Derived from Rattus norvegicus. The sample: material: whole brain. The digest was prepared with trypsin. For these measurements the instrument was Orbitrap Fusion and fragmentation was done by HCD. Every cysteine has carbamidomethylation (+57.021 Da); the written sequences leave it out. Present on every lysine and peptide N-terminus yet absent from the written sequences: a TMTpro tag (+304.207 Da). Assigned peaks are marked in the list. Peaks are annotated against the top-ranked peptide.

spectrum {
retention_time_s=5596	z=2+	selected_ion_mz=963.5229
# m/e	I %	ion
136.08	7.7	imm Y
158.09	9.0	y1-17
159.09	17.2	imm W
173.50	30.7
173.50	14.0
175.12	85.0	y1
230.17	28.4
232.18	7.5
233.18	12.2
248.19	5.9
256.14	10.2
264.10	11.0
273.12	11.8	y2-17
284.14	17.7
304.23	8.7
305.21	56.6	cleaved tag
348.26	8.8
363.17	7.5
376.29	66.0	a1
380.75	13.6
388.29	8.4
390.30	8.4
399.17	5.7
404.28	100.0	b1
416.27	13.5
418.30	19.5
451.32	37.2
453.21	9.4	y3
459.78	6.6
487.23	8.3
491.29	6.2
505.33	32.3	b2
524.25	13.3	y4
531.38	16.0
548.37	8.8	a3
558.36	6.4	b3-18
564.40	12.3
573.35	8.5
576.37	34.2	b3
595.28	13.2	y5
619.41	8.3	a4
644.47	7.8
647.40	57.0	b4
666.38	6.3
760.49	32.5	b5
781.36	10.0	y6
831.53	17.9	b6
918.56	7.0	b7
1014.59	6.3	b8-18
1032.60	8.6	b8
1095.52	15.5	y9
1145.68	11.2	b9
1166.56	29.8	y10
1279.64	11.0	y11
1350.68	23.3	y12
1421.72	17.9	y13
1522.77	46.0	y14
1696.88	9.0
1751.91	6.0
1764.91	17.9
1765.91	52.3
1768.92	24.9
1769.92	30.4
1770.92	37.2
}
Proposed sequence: VTAAIASNIWAAYDR
Confidence: 0.99
Competing matches: none
Molecular formula: C81[13C]7H137N21[15N]2O25; Calculated mass: 1925.0332 Da; Explained intensity: 60%; From protein: Late endosomal/lysosomal adaptor, MAPK and MTOR activator 2 (Lamtor2, A0A1B0GWT7); Taxon: Rattus norvegicus; Measured neutral mass: 1925.031 Da; Order not fixed by the main ion series: Y13-D14